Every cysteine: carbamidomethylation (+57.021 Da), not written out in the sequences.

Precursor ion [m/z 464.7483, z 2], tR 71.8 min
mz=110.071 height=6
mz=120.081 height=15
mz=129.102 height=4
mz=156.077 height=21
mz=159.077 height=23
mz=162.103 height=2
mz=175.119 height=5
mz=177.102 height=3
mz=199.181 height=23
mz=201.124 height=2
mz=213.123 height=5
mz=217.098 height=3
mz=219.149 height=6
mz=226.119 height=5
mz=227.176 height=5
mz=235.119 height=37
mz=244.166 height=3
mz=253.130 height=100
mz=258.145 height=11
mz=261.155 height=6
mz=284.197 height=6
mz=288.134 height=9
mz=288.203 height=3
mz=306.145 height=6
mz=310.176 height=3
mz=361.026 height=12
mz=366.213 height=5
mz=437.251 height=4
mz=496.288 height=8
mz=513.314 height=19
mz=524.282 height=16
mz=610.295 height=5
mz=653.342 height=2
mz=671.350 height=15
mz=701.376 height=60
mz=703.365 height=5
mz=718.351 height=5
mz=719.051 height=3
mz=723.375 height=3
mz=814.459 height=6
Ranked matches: {"TGVFSALPH": 0.99}
PTMs: none | Chemical formula: C43H65N11O12 | Calculated mass: 927.4814 Da | Share of listed intensity explained: 56% | Backbone bonds with an ion: 7 of 8 | Protein match: Major facilitator superfamily (MFS) profile domain-containing protein (g.13609, A0A1B6ETL8) | Residues: 329-337 | Order taken from the database: T1-G2
Marked peaks: 156.08 [y1]; 253.13 [y2]; 366.21 [y3]; 437.25 [y4]; 524.28 [y5]; 671.35 [y6]; 159.08 [b2]; 258.15 [b3]; 235.12 [y2-H2O]; 653.34 [y6-H2O]; 288.13 [int FSA-H2O]; 306.15 [int FSA]; 110.07 [Imm-H]; 120.08 [Imm-F]

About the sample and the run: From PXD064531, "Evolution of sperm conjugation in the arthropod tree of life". Conditions of this sample: organism: Cuerna striata; material: spermatostyles (pooled from several males); extract: SDS-PAGE gel slice, in-gel tryptic digest; fraction: gel slice 2. The protease here was trypsin. Acquired on Orbitrap Fusion Lumos.